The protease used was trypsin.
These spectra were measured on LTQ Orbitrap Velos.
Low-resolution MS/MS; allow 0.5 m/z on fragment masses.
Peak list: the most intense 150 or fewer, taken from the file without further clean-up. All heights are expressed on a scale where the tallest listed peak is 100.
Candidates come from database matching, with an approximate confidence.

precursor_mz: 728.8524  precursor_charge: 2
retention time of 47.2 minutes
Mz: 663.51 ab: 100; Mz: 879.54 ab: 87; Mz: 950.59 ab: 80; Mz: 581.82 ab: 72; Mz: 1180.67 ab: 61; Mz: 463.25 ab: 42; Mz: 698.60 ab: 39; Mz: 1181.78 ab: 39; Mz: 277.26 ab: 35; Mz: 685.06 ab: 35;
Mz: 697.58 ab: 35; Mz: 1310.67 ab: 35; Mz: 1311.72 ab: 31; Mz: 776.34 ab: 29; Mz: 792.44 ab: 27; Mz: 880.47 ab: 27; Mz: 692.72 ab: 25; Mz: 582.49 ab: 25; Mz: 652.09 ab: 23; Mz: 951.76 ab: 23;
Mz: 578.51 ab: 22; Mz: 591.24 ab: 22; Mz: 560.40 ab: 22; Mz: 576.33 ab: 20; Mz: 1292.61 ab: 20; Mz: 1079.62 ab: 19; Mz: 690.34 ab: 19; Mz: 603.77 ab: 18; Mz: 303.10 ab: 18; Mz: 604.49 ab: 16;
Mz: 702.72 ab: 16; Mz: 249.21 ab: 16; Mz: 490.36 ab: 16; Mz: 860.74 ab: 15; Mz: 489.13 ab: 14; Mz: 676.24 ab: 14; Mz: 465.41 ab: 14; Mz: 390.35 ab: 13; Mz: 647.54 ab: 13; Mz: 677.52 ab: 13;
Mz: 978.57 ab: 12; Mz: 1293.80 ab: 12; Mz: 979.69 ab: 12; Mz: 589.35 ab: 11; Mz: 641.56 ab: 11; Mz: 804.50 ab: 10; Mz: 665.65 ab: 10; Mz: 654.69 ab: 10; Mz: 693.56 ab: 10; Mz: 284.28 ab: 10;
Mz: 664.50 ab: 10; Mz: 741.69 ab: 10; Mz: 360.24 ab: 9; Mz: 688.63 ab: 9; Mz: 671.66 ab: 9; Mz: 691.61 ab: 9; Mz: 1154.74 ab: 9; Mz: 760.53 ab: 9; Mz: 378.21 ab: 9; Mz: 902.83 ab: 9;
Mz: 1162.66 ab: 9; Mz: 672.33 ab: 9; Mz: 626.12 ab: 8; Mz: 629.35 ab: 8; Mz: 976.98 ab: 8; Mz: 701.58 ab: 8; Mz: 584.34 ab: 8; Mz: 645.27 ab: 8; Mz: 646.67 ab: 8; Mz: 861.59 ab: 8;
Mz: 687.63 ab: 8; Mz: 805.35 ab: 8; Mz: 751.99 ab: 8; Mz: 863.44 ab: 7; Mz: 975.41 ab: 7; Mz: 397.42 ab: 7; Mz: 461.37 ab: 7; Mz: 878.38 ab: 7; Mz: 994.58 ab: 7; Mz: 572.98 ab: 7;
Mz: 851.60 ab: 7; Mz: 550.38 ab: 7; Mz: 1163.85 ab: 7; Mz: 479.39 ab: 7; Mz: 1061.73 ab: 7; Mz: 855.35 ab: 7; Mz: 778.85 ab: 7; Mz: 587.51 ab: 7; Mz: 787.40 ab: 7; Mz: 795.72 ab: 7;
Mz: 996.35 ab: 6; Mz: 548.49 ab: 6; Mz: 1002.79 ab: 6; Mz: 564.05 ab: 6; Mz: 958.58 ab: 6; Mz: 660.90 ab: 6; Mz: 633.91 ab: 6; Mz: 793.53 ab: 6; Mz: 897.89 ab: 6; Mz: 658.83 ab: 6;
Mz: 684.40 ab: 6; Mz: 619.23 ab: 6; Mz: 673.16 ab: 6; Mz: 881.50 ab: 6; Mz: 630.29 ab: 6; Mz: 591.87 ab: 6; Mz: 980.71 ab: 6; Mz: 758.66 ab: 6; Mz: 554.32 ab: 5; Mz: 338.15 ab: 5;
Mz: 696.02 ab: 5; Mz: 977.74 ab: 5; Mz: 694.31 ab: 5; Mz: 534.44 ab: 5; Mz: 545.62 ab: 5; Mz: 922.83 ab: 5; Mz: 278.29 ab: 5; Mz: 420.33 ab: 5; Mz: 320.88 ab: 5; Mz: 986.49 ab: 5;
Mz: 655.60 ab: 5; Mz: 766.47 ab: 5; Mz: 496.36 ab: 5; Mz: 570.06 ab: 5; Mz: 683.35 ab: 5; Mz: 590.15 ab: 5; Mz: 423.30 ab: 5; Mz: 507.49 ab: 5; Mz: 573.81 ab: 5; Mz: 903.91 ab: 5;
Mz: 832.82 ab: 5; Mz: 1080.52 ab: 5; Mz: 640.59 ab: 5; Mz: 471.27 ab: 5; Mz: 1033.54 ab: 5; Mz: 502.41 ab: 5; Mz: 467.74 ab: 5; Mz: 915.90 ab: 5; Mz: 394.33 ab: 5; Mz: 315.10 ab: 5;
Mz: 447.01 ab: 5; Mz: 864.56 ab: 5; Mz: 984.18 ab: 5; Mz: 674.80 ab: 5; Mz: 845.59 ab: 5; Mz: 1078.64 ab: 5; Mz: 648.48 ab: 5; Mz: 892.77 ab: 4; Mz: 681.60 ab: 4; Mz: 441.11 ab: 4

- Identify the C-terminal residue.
  Lysine [K].

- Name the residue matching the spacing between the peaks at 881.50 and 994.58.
  The spacing comes out at 113.08. That corresponds to leucine or isoleucine (L/I), residue mass 113.08.

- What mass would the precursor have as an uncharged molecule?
  Result 1455.690 Da; calc: (m/z − 1.00728) × 2.

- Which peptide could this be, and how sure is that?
  IYTEASESLC(+57.02)GVK
Chance of being right: 99%

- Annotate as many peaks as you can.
  249.21 = a2 | 277.26 = b2 | 360.24 = b3-H2O | 378.21 = b3 | 463.25 = y4 | 479.39 = a4 | 507.49 = b4 | 550.38 = a5 | 560.40 = b5-H2O | 576.33 = y5 | 578.51 = b5 | 663.51 = y6 | 664.50 = y6 13C | 766.47 = a7 | 792.44 = y7 | 793.53 = y7 13C | 863.44 = b8-H2O | 864.56 = b8-H2O 13C | 879.54 = y8 | 880.47 = y8 13C | 881.50 = b8 | 950.59 = y9 | 951.76 = y9 13C | 994.58 = b9 | 1079.62 = y10 | 1080.52 = y10 13C | 1154.74 = b10 | 1162.66 = y11-H2O | 1163.85 = y11-H2O 13C | 1180.67 = y11 | 1181.78 = y11 13C | 1292.61 = b12-H2O | 1293.80 = b12-H2O 13C | 1310.67 = b12 | 1311.72 = b12 13C

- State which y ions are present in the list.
  y4, y5, y6, y7, y8, y9, y10 and y11.

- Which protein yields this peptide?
  Metalloproteinase inhibitor 3 (TIMP3, P26652), residues 83 to 95.